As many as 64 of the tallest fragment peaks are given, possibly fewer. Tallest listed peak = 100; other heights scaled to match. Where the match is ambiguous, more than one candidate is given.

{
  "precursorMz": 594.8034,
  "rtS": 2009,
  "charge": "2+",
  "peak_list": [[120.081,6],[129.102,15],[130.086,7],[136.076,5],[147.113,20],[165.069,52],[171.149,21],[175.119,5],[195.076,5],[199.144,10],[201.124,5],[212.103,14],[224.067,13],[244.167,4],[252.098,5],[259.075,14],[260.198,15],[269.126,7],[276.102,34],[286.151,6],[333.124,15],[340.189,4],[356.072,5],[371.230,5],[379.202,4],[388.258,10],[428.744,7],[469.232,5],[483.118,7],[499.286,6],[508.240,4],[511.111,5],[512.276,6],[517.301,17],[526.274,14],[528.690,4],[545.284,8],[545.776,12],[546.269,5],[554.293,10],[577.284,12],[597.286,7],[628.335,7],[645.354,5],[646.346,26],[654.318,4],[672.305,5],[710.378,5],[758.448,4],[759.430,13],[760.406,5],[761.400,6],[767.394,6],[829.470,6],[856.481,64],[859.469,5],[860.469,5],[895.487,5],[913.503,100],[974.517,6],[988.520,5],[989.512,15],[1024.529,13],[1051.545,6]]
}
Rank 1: M(ox)QGPLEEQLK
Confidence in the match: secure, 99%
Mods: oxidation on M1; Intensity explained: 60%; Backbone bonds with an ion: 8 of 9; Precursor neutral mass: 1187.592 Da; Residues whose order the peaks leave open: M1-Q2
Matched peaks:
mz,ion
129.10,y1-H2O
130.09,y1-NH3
147.11,y1
212.10,b2-CH4SO
259.08,b2-NH3
260.20,y2
269.13,b3-CH4SO
276.10,b2
333.12,b3
340.19,internal PLE
371.23,y3-NH3
388.26,y3
428.74,y7++
469.23,internal PLEE
499.29,y4-H2O
512.28,y9-H2O++
517.30,y4
597.29,internal PLEEQ
628.34,y5-H2O
646.35,y5
672.31,b6
710.38,internal PLEEQL
759.43,y6
856.48,y7
895.49,y8-H2O
913.50,y8
1024.53,y9-NH3

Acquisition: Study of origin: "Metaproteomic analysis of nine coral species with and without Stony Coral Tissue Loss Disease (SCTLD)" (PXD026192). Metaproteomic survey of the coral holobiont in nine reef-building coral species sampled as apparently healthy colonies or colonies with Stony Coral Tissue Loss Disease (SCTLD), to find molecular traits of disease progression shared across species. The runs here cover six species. Recorded for this sample: organism: Diploria labyrinthiformis; material: coral nubbin (tissue with skeleton). Digestion enzyme: trypsin. Instrument | Orbitrap Fusion Lumos.